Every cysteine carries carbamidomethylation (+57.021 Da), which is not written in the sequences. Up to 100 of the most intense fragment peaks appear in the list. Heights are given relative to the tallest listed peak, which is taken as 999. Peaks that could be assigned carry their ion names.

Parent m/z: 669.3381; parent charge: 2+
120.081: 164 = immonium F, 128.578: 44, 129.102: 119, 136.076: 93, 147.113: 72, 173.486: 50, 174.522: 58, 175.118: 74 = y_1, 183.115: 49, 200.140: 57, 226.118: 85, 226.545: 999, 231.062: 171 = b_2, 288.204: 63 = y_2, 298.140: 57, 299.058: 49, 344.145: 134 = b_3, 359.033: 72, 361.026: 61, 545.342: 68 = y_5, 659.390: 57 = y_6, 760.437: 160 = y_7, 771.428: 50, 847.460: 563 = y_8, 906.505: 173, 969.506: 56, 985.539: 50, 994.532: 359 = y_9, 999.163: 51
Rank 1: DDLFSTNASVIR, confident
PTMs: none
Precursor mass error: -0.5 ppm
Cleavages seen: 8 of 11
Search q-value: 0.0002
Source protein: malate dehydrogenase (FOMPIDRAFT_1152597, S8DUW8)

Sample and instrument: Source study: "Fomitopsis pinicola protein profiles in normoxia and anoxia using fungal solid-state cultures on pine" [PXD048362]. This sample is of Fomitopsis pinicola origin. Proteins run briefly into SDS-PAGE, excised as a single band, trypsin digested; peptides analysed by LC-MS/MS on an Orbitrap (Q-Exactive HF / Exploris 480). Digestion: trypsin. Spectra from Orbitrap Exploris 480.